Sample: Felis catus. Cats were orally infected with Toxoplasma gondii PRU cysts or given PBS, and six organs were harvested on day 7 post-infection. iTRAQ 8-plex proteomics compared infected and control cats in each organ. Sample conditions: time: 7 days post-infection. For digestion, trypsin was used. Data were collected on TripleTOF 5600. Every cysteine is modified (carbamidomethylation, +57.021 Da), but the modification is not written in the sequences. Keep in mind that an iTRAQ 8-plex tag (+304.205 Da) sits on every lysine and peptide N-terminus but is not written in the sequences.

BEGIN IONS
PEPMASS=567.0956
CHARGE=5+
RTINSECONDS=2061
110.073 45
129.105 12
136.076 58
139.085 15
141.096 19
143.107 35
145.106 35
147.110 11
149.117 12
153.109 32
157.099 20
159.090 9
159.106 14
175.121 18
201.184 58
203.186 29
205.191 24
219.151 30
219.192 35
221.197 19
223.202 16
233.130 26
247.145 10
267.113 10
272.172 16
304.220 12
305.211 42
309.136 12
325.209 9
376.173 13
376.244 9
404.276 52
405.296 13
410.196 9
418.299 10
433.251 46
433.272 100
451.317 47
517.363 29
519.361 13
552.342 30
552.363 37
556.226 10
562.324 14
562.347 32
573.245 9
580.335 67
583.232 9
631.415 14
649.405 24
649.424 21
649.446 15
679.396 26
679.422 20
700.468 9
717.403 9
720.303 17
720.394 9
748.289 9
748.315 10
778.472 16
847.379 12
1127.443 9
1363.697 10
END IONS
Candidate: QFVVFEGNHYFYSPYPTK
Match probability: 90%
Formula: C123[13C]14H191N29[15N]2O34
Calculated mass: 2830.4580 Da
Precursor mass error: -5.8 ppm
Cleavages seen: 7 of 17
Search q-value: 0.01
Source protein: Dolichyl-diphosphooligosaccharide--protein glycosyltransferase subunit 1 (RPN1, A0ABI7X044)
Neutral mass: 2830.442 Da
Order not fixed by the main ion series: F5-Y15
Fragment matches: imm(H) = 110.07 | imm(Y) = 136.08 | cleaved tag = 305.21 | y3++ = 325.21 | b1+ = 433.27 | y1+ = 451.32 | a2+ = 552.34 | y2+ = 552.36 | b2-H2O+ = 562.32 | b2+ = 580.34 | y3-H2O+ = 631.42 | y3+ = 649.42 | b3+ = 679.40 | b4+ = 778.47